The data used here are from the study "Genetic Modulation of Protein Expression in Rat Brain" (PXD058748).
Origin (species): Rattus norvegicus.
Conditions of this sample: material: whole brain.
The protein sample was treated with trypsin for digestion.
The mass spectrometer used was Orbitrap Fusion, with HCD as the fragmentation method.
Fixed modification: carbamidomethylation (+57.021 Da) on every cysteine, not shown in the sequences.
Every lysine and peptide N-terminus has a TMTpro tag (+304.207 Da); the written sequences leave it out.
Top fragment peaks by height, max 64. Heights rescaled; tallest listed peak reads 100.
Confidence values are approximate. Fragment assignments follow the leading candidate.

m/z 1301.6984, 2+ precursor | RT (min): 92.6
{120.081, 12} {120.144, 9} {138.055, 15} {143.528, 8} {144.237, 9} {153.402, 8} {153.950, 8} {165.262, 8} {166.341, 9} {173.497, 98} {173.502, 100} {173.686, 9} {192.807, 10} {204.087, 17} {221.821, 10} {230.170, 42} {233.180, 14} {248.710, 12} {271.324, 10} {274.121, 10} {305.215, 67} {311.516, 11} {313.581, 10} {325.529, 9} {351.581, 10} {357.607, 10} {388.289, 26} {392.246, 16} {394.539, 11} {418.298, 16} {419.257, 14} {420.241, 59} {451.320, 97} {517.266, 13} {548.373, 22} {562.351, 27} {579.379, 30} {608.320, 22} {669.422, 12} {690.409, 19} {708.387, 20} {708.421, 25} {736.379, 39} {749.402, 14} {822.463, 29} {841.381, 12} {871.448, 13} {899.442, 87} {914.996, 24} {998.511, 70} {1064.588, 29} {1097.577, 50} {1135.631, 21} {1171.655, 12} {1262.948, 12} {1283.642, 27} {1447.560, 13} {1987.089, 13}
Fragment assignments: y1 +K at 451.320, y2 +Q at 579.379, y3 +E at 708.421, y4 +N at 822.463, y6 +LE at 1064.588, y7 +A at 1135.631, b1 +D at 420.241, b3 +TS at 608.320, b4 +Q at 736.379, b5 +Y at 899.442, b6 +V at 998.511, b7 +V at 1097.577, b9 +GE at 1283.642, y2-NH3 at 562.351, y3-H2O at 690.409, a1 at 392.246, a4 at 708.387, a5 at 871.448, whole tag at 305.215
First choice: DTSQYVVGELAALENEQK
Conf.: high
Modifications: only the fixed ones; Formula: C101[13C]14H186N24[15N]4O39; Share of listed intensity explained: 52%; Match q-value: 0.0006; Measured neutral mass: 2601.382 Da; Stretches of unproven order: T2-S3, G8-E9, L10-A11, L13-E14